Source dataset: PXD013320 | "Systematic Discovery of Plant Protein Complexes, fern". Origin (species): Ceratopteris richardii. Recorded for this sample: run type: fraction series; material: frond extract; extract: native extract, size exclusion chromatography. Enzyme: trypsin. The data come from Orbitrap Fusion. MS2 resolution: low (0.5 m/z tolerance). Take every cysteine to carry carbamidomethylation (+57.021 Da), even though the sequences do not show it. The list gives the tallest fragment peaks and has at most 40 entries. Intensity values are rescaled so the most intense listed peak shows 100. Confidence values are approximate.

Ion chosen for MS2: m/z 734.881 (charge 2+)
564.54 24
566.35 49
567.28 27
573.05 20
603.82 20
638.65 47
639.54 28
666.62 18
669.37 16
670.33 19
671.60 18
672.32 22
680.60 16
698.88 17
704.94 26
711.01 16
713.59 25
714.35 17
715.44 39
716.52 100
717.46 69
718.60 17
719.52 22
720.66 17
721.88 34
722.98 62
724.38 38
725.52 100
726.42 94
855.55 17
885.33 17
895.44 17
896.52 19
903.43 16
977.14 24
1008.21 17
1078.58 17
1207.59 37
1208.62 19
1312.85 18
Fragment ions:
* 1312.85 = y10
* 1078.58 = b8
* 1207.59 = b9 +E
* 725.52 = parent-H2O++
* 1208.62 = b9 isotope
Candidate peptides:
* RFQYLQLEESR (prob. 0.90)
Elemental formula: C65H101N19O20 | Monoisotopic mass: 1467.7470 Da | Share of listed intensity explained: 15% | Bond coverage: 3 of 10 | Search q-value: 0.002 | Observed mass: 1467.747 Da